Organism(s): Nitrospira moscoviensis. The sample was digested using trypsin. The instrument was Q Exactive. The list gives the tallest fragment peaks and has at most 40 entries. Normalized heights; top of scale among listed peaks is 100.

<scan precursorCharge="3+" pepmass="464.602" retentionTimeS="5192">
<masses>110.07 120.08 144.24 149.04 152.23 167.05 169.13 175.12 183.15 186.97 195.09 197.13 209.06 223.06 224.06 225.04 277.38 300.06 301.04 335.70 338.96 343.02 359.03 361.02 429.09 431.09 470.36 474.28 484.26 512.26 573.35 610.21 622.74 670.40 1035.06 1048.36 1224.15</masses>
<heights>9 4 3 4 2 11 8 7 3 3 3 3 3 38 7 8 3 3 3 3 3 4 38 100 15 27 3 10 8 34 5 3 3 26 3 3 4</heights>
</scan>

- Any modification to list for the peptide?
  No.

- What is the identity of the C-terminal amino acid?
  That is arginine (R).

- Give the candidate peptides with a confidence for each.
  1. HGFGLPIPVWLR (near certain, 99%)

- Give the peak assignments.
  b5	512.26
y5	670.40
y3	474.28
immonium H	110.07
a5	484.26
y1	175.12
y4	573.35
immonium F	120.08
y5^2	335.70
b2	195.09

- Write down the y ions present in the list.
  y1, y3, y4 and y5.

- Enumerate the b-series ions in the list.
  b2 and b5.

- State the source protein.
  asparagine synthase (glutamine-hydrolyzing) (NITMOv2_3390, A0A0K2GGN6), residues 549 to 560.